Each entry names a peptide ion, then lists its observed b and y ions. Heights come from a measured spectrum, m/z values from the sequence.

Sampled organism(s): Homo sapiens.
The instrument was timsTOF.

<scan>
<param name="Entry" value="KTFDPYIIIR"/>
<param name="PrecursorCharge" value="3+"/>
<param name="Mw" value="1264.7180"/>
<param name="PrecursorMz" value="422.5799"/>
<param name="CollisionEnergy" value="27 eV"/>
<masses>377.218 401.287 492.245 514.371 589.298 677.434 752.361 774.487</masses>
<heights>26.0 59.4 54.2 100.0 77.1 96.9 59.4 28.1</heights>
<ion>"b3" "y3" "b4" "y4" "b5" "y5" "b6" "y6"</ion>
</scan>

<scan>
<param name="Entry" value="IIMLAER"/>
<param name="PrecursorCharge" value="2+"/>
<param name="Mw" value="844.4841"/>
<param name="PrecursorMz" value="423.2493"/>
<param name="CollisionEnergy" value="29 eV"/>
<masses>358.216 375.199 488.283 619.323 732.407</masses>
<heights>57.7 32.7 91.0 100.0 69.9</heights>
<ion>"b3" "y3" "y4" "y5" "y6"</ion>
</scan>

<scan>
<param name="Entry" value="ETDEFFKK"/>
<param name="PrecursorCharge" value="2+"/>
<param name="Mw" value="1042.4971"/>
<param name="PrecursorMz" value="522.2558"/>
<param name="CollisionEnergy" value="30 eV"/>
<masses>275.208 422.276 475.167 569.345 622.235 698.387 813.414 914.462</masses>
<heights>58.1 73.4 48.4 69.3 50.8 46.8 100.0 37.9</heights>
<ion>"y2" "y3" "b4" "y4" "b5" "y5" "y6" "y7"</ion>
</scan>

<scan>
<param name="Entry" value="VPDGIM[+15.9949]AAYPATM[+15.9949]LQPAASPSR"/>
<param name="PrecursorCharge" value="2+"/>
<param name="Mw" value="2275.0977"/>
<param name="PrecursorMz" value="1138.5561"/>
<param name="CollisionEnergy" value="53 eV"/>
<masses>312.155 629.296 685.363 813.421 1031.487 1073.541</masses>
<heights>73.5 67.6 43.1 94.1 100.0 42.2</heights>
<ion>"b3" "b6" "y7" "y8" "b10" "y10"</ion>
</scan>

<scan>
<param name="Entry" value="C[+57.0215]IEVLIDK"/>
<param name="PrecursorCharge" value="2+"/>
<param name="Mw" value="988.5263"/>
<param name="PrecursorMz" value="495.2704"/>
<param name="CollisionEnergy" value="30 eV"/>
<masses>262.140 375.224 403.165 488.308 502.233 587.376 615.317 716.419 829.503</masses>
<heights>67.6 61.0 100.0 72.8 19.8 52.2 39.0 75.0 45.6</heights>
<ion>"y2" "y3" "b3" "y4" "b4" "y5" "b5" "y6" "y7"</ion>
</scan>

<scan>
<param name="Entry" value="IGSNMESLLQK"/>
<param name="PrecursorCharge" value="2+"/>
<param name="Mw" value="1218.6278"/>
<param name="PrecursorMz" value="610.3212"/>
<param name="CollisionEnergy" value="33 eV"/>
<masses>258.145 275.171 388.255 501.340 503.228 588.372 717.414 719.303 832.387 848.455 962.498 1049.530 1106.551</masses>
<heights>100.0 21.4 42.8 85.7 100.0 69.4 94.9 82.7 55.1 71.4 69.4 40.8 29.6</heights>
<ion>"b3" "y2" "y3" "y4" "b5" "y5" "y6" "b7" "b8" "y7" "y8" "y9" "y10"</ion>
</scan>

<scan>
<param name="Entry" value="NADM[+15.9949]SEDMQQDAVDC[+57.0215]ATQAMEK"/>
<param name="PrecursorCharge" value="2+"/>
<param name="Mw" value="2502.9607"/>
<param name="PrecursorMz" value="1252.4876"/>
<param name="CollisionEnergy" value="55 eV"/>
<masses>407.196 664.224 707.339 938.407 1038.350 1166.409 1338.566 1466.625</masses>
<heights>66.3 100.0 80.0 66.3 78.8 36.3 35.0 46.2</heights>
<ion>"y3" "b6" "y6" "y8" "b9" "b10" "y12" "y13"</ion>
</scan>

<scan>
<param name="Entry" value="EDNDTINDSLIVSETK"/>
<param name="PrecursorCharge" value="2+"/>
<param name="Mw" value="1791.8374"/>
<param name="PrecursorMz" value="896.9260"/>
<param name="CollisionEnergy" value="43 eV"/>
<masses>359.120 377.203 464.235 474.147 563.304 575.194 676.388 688.278 789.472 876.504 991.531 1105.573 1117.464 1218.658 1319.705</masses>
<heights>100.0 16.8 50.4 63.9 71.4 50.4 79.8 63.9 84.0 52.1 48.7 36.1 22.7 39.5 23.5</heights>
<ion>"b3" "y3" "y4" "b4" "y5" "b5" "y6" "b6" "y7" "y8" "y9" "y10" "b10" "y11" "y12"</ion>
</scan>

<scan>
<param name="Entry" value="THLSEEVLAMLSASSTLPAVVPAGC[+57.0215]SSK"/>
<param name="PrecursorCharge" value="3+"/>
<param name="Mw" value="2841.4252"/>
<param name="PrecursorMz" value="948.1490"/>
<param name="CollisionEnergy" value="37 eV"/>
<masses>481.208 536.776 556.276 568.273 593.318 612.818 656.334 691.853 706.319 730.874 735.369 796.384 805.387 829.409 885.951 904.456 909.468 931.971 975.493 980.505 1019.530 1072.546 1073.566 1111.545 1185.630 1224.629</masses>
<heights>25.1 59.4 70.8 33.7 80.0 86.3 32.0 36.0 100.0 49.1 72.6 29.7 30.9 39.4 5.1 17.1 37.1 34.9 12.6 14.9 29.7 93.2 49.1 13.1 27.4 12.6</heights>
<ion>"y4" "y11^2" "b10^2" "b5" "y12^2" "b11^2" "b12^2" "b13^2" "y7" "y15^2" "b14^2" "b7" "y8" "b16^2" "b17^2" "y9" "b8" "y19^2" "y10" "b9" "b20^2" "y11" "y22^2" "b10" "y12" "b11"</ion>
</scan>

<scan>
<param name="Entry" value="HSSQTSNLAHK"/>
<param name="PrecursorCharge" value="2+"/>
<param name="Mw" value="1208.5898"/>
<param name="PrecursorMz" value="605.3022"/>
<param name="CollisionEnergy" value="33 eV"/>
<masses>225.098 284.172 355.209 468.293 669.368 742.311 770.416 926.433 985.506 1072.538</masses>
<heights>87.9 52.8 75.0 100.0 42.6 36.1 62.9 75.0 38.9 42.6</heights>
<ion>"b2" "y2" "y3" "y4" "y6" "b7" "y7" "b9" "y9" "y10"</ion>
</scan>

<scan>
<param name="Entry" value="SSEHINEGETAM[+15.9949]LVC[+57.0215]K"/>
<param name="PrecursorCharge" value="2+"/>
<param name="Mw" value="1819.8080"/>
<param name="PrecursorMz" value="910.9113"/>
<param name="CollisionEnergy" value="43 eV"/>
<masses>307.143 441.173 554.257 668.300 737.368 797.342 838.416 983.406 1024.480 1155.491 1267.566 1380.650</masses>
<heights>69.5 100.0 48.8 26.8 31.7 59.8 23.2 75.6 87.8 25.6 34.2 56.1</heights>
<ion>"y2" "b4" "b5" "b6" "y6" "b7" "y7" "b9" "y9" "b11" "y11" "y12"</ion>
</scan>

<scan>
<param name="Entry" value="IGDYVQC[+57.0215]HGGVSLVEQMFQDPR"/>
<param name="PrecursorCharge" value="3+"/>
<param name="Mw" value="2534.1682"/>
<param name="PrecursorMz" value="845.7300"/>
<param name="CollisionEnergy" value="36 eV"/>
<masses>387.199 449.203 515.257 548.271 637.285 662.326 743.361 793.366 807.883 836.361 871.912 921.425 930.430 937.432 1043.994 1050.467 1074.996 1186.531 1211.549 1386.647</masses>
<heights>60.0 40.0 70.5 70.5 75.8 64.2 94.7 34.7 100.0 49.5 38.9 10.5 50.5 56.8 67.4 76.9 86.3 29.5 56.8 72.6</heights>
<ion>"y3" "b4" "y4" "b5" "b12^2" "y5" "b14^2" "y6" "b15^2" "b7" "b16^2" "y7" "y16^2" "b17^2" "y18^2" "y8" "b19^2" "b11" "y21^2" "b13"</ion>
</scan>

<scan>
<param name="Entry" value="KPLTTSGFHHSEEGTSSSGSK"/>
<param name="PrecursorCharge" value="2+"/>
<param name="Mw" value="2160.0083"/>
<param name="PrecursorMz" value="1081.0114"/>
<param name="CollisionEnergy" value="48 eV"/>
<masses>291.166 465.230 653.310 710.332 832.456 1055.449</masses>
<heights>100.0 80.3 59.0 67.2 80.3 63.9</heights>
<ion>"y3" "y5" "y7" "y8" "b8" "y11"</ion>
</scan>